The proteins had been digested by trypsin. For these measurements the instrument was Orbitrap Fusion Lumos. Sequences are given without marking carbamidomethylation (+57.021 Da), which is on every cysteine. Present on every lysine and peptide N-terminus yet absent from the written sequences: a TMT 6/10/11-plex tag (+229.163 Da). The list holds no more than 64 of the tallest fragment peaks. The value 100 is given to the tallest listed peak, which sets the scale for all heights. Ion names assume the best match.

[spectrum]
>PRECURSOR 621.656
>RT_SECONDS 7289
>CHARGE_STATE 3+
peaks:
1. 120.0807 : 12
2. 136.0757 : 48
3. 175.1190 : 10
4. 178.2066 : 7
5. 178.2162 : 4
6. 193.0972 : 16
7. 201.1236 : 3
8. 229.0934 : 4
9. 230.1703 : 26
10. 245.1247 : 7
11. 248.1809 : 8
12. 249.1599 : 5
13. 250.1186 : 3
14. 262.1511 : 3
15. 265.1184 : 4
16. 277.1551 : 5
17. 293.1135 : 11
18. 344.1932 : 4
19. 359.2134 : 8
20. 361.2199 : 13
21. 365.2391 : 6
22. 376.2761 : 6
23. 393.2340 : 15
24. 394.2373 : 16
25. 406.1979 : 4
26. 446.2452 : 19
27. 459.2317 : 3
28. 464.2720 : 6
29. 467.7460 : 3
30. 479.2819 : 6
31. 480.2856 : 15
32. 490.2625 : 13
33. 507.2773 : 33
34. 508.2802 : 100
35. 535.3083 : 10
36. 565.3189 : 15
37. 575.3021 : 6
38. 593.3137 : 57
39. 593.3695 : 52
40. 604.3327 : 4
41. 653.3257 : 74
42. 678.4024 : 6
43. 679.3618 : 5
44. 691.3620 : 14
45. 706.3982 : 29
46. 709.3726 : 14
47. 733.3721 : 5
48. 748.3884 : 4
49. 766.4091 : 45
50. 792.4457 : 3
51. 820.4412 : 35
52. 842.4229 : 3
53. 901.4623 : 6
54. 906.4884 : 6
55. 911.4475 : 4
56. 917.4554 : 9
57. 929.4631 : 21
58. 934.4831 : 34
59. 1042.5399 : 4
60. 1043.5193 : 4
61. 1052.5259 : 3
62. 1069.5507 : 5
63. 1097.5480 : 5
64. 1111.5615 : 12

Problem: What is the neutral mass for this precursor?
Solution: It comes to 1861.946 Da, via (m/z − 1.00728) × 3.

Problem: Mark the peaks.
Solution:
175.1190  y1 +R
262.1511  y2 +S
361.2199  y3 +V
490.2625  y4 +E
653.3257  y5 +Y
766.4091  y6 +I
1043.5193  y8 +NY
359.2134  b1 +E
446.2452  b2 +S
593.3137  b3 +F
706.3982  b4 +L
820.4412  b5 +N
934.4831  b6 +N
1097.5480  b7 +Y
245.1247  y2-NH3
344.1932  y3-NH3
575.3021  b3-H2O
917.4554  b6-NH3
565.3189  a3
678.4024  a4
792.4457  a5
906.4884  a6
1069.5507  a7
229.0934  internal-NN
249.1599  internal-YI-CO
265.1184  internal-YE-CO
277.1551  internal-YI
293.1135  internal-YE
406.1979  internal-IYE
120.0807  immonium F
136.0757  immonium Y
230.1703  whole tag

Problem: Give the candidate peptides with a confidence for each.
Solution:
#1 ESFLNNYIYEVSR, probability 0.99

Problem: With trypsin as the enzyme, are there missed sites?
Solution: No.

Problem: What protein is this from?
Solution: Albumin domain-containing protein (AFM, A0ABI7XFI2), residues 156 to 168.

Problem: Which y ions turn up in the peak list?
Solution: y1, y2, y3, y4, y5, y6 and y8.

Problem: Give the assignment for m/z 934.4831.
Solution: Peak at m/z 934.4831, assigned b6: the first 6 residues (ESFLNN), charge 1+.